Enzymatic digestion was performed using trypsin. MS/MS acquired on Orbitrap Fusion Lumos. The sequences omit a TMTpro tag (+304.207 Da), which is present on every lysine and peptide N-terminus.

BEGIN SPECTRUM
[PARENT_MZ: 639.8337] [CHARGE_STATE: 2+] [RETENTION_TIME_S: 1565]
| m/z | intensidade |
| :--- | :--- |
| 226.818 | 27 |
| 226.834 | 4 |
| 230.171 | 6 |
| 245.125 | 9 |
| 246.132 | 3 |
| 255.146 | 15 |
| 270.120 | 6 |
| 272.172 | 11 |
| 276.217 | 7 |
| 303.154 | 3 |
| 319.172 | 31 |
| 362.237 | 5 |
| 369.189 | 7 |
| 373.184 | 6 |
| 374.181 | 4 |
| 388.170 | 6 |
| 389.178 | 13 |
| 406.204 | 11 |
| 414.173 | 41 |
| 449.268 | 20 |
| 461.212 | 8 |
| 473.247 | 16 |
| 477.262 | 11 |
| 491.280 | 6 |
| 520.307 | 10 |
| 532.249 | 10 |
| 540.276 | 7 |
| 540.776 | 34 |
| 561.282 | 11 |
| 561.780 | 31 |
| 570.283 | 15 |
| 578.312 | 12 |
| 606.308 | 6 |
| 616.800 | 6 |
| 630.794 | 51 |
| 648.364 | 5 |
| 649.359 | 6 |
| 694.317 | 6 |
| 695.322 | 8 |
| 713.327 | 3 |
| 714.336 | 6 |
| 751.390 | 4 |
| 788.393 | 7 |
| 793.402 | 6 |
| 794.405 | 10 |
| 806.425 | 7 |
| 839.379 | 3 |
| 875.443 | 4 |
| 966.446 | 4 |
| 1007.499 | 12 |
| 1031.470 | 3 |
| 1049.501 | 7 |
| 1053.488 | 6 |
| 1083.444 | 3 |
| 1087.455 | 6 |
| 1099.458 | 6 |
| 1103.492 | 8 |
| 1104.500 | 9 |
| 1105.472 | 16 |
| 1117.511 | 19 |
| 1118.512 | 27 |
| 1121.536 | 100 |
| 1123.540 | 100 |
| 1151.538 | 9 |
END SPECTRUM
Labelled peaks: 255.146 [y2-NH3], 272.172 [y2], 362.237 [b1], 369.189 [y3-NH3], 473.247 [y4], 491.280 [b2], 788.393 [y7], 806.425 [b5], 875.443 [b6-H2O], 1007.499 [b7]
Likeliest peptide: GQ[Deamidated]VSESNPR (possible, 45%)
Measured neutral mass: 1277.653 Da